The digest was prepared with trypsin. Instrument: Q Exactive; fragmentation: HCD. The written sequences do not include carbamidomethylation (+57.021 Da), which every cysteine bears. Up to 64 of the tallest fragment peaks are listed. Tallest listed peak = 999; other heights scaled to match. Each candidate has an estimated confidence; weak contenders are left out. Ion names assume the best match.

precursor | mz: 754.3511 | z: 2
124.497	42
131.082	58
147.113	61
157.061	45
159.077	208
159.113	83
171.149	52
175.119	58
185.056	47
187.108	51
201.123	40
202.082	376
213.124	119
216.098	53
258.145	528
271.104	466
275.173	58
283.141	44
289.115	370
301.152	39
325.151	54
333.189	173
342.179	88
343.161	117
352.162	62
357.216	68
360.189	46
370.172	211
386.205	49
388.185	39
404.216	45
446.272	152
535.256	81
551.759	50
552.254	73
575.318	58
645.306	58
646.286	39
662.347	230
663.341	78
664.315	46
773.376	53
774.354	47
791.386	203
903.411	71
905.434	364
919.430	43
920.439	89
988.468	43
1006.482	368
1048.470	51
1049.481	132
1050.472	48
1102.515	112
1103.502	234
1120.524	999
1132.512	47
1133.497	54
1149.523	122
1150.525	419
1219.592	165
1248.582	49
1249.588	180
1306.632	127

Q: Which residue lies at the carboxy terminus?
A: R = arginine.

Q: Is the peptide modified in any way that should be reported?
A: No reportable modification.

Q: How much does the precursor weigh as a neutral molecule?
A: Using (m/z − 1.00728) × 2, the mass is 1506.688 Da.

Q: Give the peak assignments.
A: 159.113 int(SV-CO); 175.119 y1; 185.056 b2-NH3; 187.108 int(SV); 202.082 b2; 216.098 int(NT); 271.104 b3-H2O; 283.141 int(NSV-H2O); 289.115 b3; 301.152 int(NSV); 333.189 y3; 360.189 a4; 370.172 b4-H2O; 388.185 b4; 446.272 y4; 551.759 y10-H2O^2; 552.254 y10-NH3^2; 575.318 y5; 645.306 y12-NH3^2; 662.347 y6; 773.376 y7-H2O; 791.386 y7; 905.434 y8; 988.468 y9-H2O; 1006.482 y9; 1102.515 y10-H2O; 1103.502 y10-NH3; 1120.524 y10; 1219.592 y11; 1306.632 y12

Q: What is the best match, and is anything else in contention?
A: SNSVNTNESELGTR
Confidence in the match: very strong
Probable co-eluting peptide: SAVVTEQQQMEQK [z=2] - 147.113 y1; 159.077 b2; 258.145 b3; 275.173 y2; 357.216 b4; 404.216 y3; 535.256 y4; 919.430 y7; 1048.470 y8; 1149.523 y9; 1248.582 y10